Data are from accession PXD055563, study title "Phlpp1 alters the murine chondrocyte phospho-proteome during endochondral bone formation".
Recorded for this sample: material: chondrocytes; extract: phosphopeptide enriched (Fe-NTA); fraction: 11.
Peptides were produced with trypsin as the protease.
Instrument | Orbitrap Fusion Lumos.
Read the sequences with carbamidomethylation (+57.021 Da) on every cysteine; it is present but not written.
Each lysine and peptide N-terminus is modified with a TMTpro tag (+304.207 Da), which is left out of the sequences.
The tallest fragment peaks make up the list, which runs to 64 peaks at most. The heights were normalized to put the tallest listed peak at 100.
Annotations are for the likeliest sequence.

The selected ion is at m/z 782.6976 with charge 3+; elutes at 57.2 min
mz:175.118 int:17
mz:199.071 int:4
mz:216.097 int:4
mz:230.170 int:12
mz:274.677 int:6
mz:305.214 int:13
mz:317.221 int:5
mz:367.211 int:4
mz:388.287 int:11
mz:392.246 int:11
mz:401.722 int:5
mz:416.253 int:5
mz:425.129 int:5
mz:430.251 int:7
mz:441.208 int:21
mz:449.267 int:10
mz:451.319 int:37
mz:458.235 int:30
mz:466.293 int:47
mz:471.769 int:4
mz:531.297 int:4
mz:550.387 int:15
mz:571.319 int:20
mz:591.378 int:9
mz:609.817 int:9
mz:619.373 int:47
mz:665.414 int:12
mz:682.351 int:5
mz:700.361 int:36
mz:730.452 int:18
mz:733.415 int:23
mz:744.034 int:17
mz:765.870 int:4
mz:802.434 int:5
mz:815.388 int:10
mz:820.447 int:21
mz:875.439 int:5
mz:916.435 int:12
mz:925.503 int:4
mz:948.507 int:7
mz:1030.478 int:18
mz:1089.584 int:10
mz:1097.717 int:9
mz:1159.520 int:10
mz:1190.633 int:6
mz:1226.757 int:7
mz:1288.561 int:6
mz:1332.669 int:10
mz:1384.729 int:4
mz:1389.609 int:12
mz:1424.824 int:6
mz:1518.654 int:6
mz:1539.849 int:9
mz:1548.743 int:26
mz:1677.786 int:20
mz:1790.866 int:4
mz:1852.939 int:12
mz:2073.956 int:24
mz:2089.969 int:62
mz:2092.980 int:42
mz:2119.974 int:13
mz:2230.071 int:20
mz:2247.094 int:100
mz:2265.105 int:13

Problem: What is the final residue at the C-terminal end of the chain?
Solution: Arginine, R.

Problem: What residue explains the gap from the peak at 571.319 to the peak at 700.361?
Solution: Gap: 129.042 | Match: glutamate (E) | Residue mass: 129.043

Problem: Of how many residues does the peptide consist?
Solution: Peptide length = 17 residues.

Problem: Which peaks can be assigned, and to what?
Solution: 175.118 = y1 | 458.235 = y4 | 571.319 = y5 | 700.361 = y6 | 815.388 = y7 | 916.435 = y8 | 1030.478 = y9 | 1159.520 = y10 | 1288.561 = y11 | 1389.609 = y12 | 1518.654 = y13 | 274.677 = b2 2+ | 441.208 = y4-NH3 | 682.351 = y6-H2O | 730.452 = b4-H3PO4 | 430.251 = b5-H3PO4 2+ | 1089.584 = b7-H3PO4 | 609.817 = b8-H3PO4 2+ | 1332.669 = b9-H3PO4 | 1548.743 = b11-H3PO4 | 1677.786 = b12-H3PO4 | 1790.866 = b13-H3PO4 | 305.214 = intact tag

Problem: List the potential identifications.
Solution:
#1 RSIS[Phospho]ETEENTDELPGER (strong, 95%)

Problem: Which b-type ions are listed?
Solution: b2.